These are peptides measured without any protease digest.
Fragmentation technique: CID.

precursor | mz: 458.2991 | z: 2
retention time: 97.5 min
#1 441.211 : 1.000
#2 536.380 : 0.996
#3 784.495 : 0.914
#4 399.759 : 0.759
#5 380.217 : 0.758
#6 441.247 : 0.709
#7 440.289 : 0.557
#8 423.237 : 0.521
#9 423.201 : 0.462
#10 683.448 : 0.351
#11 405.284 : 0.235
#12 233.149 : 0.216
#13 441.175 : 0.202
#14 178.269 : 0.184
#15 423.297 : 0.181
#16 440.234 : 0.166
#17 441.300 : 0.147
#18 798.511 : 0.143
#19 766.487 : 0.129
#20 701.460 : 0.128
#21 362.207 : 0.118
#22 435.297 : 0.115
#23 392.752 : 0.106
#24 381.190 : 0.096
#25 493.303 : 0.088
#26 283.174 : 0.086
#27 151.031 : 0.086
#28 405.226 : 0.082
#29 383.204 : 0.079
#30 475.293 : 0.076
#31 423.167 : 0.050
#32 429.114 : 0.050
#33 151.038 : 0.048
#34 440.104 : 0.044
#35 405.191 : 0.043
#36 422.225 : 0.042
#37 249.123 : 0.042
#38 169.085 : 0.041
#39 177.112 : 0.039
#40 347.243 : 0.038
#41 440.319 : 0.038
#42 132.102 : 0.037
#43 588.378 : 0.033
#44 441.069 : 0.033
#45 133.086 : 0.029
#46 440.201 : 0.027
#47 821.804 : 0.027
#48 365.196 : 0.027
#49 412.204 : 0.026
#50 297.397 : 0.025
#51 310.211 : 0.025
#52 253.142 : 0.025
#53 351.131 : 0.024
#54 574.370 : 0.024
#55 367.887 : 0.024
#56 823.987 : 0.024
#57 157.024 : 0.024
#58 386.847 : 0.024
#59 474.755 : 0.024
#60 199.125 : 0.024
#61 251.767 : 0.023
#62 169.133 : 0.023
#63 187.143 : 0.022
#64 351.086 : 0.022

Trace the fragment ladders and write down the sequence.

The precursor has m/z 458.2991 and charge 2+, which gives a neutral mass of 914.584 Da.

y ladder from the C-terminus, baseline water + proton = 19.018:
y1 132.102: +113.084 = L/I
y2 233.149: +101.047 = T
y3 380.217: +147.068 = F
y4 493.303: +113.086 = L/I
MH+ - last y ion: 422.29 = a gap, left open

Reading from the N-terminal end, the b series starts at a proton (1.007):
b(n) 310.211: +309.204 = a gap, left open
b(n) 423.297: +113.086 = L/I
b(n) 536.380: +113.083 = L/I
b(n) 683.448: +147.068 = F
b(n) 784.495: +101.047 = T
Delta mass, final b ion to full peptide (MH+ minus water): 113.09 = L/I

What the steps support is (309.204 Da)LLFTL; they leave the rest open. Mass does not tell L from I, so L stands for either.

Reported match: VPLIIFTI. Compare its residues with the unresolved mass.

309.204 = VPL (calculated 309.205)
The whole peptide comes to 914.584 Da, against 914.584 measured.

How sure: fairly high
Explained peaks:
mz,ion
132.102,y(1)
169.133,a(2)
233.149,y(2)
249.123,internal-FT
310.211,b(3)
362.207,y(3)-H2O
380.217,y(3)
405.284,b(4)-H2O
423.297,b(4)
475.293,y(4)-H2O
493.303,y(4)
536.380,b(5)
588.378,y(5)-H2O
683.448,b(6)
701.460,y(6)-H2O
766.487,b(7)-H2O
784.495,b(7)
798.511,y(7)-H2O